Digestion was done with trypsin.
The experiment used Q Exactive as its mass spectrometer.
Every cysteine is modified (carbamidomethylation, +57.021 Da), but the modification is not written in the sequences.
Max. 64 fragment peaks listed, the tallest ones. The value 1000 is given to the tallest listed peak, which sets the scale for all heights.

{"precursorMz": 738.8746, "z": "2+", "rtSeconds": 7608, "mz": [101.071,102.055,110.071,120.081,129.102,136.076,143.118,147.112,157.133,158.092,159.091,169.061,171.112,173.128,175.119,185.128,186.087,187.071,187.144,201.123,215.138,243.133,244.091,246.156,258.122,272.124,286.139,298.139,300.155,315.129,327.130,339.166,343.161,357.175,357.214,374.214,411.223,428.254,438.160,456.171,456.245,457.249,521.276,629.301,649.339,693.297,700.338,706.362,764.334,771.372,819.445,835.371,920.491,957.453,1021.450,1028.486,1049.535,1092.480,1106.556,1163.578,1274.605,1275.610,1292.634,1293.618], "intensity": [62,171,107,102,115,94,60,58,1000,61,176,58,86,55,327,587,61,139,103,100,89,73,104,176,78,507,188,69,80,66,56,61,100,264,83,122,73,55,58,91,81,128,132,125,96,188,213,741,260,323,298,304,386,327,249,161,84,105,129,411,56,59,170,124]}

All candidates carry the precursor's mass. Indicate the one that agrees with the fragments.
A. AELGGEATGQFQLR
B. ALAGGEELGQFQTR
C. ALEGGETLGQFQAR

ALEGGETLGQFQAR, option C. Matches among the b and y ions: 5 for A, 3 for B and 11 for C.

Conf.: 0.99
Fragment assignments: [(101.071, "imm. Q"), (102.055, "imm. E"), (120.081, "imm. F"), (143.118, "int(LG-CO)"), (157.133, "a2"), (158.092, "y1-NH3"), (169.061, "int(EG-H2O)"), (171.112, "int(LG)"), (175.119, "y1"), (185.128, "b2"), (186.087, "int(GQ)"), (187.071, "int(EG)"), (187.144, "int(TL-CO)"), (215.138, "int(TL)"), (243.133, "int(LE)"), (244.091, "int(EGG)"), (246.156, "y2"), (300.155, "int(LEG)"), (357.175, "int(LEGG)"), (374.214, "y3"), (649.339, "y5"), (706.362, "y6"), (819.445, "y7"), (920.491, "y8"), (1049.535, "y9"), (1106.556, "y10"), (1163.578, "y11"), (1274.605, "y12-H2O"), (1275.610, "y12-H2O 13C")]
Further peaks fit a co-eluting peptide: VGDLAWAAGDM[+15.9949]QAR/2 at m/z 738.84, with b3 272.124, b5 456.245, y6 693.297, y7 764.334, y8 835.371, y9 1021.450, y10 1092.480